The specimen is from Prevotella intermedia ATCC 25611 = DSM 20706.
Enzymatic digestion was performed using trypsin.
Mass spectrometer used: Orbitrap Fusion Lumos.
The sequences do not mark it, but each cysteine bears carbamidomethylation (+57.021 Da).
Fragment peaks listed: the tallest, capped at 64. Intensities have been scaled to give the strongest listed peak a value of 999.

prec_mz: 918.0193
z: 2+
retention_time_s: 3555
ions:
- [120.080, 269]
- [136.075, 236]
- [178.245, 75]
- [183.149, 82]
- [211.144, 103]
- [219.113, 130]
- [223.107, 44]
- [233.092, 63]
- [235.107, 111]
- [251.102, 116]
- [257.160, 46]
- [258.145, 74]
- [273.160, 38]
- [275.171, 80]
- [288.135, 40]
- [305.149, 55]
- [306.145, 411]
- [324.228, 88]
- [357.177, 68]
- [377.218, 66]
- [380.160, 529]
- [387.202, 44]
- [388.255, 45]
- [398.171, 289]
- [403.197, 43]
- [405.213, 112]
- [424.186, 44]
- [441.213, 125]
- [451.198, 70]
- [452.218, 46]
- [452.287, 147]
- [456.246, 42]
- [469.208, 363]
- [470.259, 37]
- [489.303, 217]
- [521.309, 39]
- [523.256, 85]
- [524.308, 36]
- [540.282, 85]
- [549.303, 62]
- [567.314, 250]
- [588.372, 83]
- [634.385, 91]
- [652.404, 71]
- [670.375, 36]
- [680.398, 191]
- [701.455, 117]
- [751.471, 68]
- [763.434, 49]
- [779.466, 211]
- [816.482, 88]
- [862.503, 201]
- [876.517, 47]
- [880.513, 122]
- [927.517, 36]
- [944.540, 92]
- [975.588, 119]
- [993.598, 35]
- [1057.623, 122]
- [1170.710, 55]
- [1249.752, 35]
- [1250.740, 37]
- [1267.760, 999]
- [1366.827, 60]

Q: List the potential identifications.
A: YSFAVPLLQDLVTIQK
Estimated confidence: 99%

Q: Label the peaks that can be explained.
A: 120.08 is immonium F; 136.08 is immonium Y; 183.15 is internal PL-CO; 211.14 is internal PL; 219.11 is internal FA; 223.11 is a2; 233.09 is b2-H2O; 235.11 is internal SF; 251.10 is b2; 257.16 is y2-H2O; 258.15 is y2-NH3; 275.17 is y2; 288.14 is internal SFA-H2O; 306.15 is internal SFA; 324.23 is internal PLL; 357.18 is internal LQD; 380.16 is b3-H2O; 388.26 is y3; 398.17 is b3; 405.21 is internal SFAV; 441.21 is a4; 451.20 is b4-H2O; 452.29 is internal PLLQ; 456.25 is internal QDLV; 469.21 is b4; 470.26 is internal LLQD; 489.30 is y4; 567.31 is internal PLLQD; 588.37 is y5; 634.39 is y11^2+; 680.40 is internal PLLQDL; 701.46 is y6; 816.48 is y7; 927.52 is y8-NH3; 944.54 is y8; 1057.62 is y9; 1170.71 is y10; 1249.75 is y11-H2O; 1250.74 is y11-NH3; 1267.76 is y11; 1366.83 is y12

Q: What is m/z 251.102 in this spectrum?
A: m/z 251.102: b2, the first 2 residues (YS), charge 1+.

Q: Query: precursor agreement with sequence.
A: Since the calculated m/z is 918.0193, the error works out to 0.0 ppm.

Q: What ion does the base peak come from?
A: It is y11 at m/z 1267.760: the last 11 residues (PLLQDLVTIQK), charge 1+.

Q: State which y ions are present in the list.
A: y2, y3, y4, y5, y6, y7, y8, y9, y10, y11 and y12.